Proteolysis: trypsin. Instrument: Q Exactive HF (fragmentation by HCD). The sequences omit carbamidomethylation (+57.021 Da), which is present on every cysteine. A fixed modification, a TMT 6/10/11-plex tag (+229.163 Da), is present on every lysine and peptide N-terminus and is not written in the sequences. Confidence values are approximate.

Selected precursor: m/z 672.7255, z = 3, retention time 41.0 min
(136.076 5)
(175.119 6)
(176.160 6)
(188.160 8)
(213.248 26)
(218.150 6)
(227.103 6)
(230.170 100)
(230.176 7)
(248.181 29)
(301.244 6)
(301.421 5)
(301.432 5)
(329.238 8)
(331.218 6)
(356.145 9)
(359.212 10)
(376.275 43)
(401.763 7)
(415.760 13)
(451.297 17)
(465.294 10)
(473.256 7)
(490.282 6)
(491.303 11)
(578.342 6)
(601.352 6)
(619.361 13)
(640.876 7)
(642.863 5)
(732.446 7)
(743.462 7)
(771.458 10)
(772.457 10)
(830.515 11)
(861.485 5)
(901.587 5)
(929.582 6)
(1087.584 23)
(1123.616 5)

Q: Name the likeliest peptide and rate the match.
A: {"ENKVPEELQDK": "99%"}

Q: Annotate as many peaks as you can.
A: [(230.170, "whole tag"), (331.218, "a1"), (356.145, "int(PEE)"), (359.212, "b1"), (376.275, "y1"), (415.760, "b3++"), (465.294, "b4++"), (473.256, "b2"), (491.303, "y2"), (578.342, "b6++"), (601.352, "y3-H2O"), (619.361, "y3"), (642.863, "b7++"), (732.446, "y4"), (772.457, "y9++"), (830.515, "b3"), (861.485, "y5"), (901.587, "a4"), (929.582, "b4"), (1087.584, "y7")]

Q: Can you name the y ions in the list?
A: y1, y2, y3, y4, y5, y7 and y9.

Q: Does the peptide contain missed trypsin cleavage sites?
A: The number of missed sites is 1: after K3.

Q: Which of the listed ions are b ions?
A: b1, b2, b3, b4, b6 and b7.